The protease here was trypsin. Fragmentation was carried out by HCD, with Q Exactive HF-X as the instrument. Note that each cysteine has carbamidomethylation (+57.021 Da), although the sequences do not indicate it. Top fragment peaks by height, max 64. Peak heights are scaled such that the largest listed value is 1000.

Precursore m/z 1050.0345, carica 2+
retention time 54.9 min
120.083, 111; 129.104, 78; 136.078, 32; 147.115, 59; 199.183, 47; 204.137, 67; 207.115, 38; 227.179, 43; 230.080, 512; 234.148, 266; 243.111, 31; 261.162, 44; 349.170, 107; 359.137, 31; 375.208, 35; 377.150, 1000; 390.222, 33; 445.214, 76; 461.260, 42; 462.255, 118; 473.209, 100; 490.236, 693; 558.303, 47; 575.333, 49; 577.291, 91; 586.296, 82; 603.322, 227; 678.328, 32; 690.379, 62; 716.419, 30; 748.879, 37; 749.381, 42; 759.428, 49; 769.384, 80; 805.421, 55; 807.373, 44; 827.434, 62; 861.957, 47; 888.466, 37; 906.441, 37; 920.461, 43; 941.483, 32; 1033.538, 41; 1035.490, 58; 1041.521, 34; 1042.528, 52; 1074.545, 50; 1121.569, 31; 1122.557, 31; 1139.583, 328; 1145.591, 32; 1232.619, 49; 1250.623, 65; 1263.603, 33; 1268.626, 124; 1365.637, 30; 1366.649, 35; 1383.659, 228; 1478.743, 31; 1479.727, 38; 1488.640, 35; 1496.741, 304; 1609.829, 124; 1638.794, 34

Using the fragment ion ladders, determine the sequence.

Since the precursor at m/z 1050.0345 has charge 2+, its neutral mass is 2098.054 Da.

With water plus a proton (19.018) as the starting point, the y ladder from the C-terminus reads:
y1 147.115: +128.097 = K
y2 234.148: +87.033 = S
y? 577.291: +343.143 = a gap, left open
y? 690.379: +113.088 = L/I
y? 827.434: +137.055 = H
y? 941.483: +114.049 = N
y? 1042.528: +101.045 = T
y? 1139.583: +97.055 = P
y? 1268.626: +129.043 = E
y? 1383.659: +115.033 = D
y? 1496.741: +113.082 = L/I
y? 1609.829: +113.088 = L/I
From the last y ion up to MH+: 489.23 = a gap, left open

Reading from the N-terminal end, the b series starts at a proton (1.007):
b2 230.080: +229.073 = maybe D + N; order not shown
b3 377.150: +147.070 = F
b4 490.236: +113.086 = L/I
b5 603.322: +113.086 = L/I

Partial sequence: <229.073>FLLLDEPTNHL<343.143>SK. I and L are not distinguished.

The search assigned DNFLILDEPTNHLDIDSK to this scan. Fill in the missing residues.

- DN: calculated 229.070, observed 229.073
- DID: calculated 343.138, observed 343.143
Calculated mass 2098.022 Da; observed 2098.054 Da.

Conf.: confident
Peak identities: {"b3": 377.150, "b4": 490.236, "b2": 230.080, "y10": 1139.583, "y13": 1496.741, "y2": 234.148, "y12": 1383.659, "b5": 603.322, "y14": 1609.829, "y11": 1268.626, "immonium F": 120.083, "b4-NH3": 473.209, "y5": 577.291, "b5-NH3": 586.296, "y1-H2O": 129.104, "y11-H2O": 1250.623, "y6": 690.379, "y7": 827.434, "y1": 147.115, "y14++": 805.421, "y9": 1042.528, "y15++": 861.957, "int. LI-CO": 199.183, "int. FL": 261.162, "int. LI": 227.179, "y13++ iso1": 749.381, "y13-NH3": 1479.727, "y13++": 748.879, "int. NFL": 375.208, "y12-H2O iso1": 1366.649, "parent-NH3++": 1041.521, "y8": 941.483, "int. PTNHLD": 678.328, "y13-H2O": 1478.743, "b3-H2O": 359.137, "y10-NH3": 1122.557, "y10-H2O": 1121.569, "y12-H2O": 1365.637}